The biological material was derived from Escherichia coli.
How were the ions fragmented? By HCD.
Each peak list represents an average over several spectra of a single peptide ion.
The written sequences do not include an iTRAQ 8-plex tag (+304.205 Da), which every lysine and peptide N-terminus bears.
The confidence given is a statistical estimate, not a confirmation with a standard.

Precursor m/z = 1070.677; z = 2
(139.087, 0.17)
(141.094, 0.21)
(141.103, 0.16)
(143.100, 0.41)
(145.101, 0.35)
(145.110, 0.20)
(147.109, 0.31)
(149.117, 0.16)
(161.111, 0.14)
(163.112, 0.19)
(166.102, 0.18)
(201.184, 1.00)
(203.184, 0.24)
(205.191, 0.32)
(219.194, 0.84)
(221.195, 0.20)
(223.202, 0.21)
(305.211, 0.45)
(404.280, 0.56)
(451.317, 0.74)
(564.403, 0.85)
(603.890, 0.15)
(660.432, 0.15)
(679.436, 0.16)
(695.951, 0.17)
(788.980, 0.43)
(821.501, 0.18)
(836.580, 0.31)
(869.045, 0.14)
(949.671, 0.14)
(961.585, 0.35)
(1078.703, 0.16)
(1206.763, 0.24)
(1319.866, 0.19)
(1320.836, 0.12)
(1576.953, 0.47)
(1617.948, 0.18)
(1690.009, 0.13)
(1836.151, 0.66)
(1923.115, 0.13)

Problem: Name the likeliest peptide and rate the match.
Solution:
- VKLEQIAADIK 0.99

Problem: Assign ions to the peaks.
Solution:
  305.21 intact tag
  404.28 b1
  451.32 y1
  564.40 y2
  603.89 b5^2+
  660.43 b6^2+
  679.44 y3
  695.95 b7^2+
  788.98 b9^2+
  821.50 y5
  836.58 b2
  869.05 y10^2+
  949.67 b3
  1078.70 b4
  1206.76 b5
  1319.87 b6
  1576.95 b9
  1690.01 b10

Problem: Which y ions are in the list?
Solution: y1, y2, y3, y5 and y10.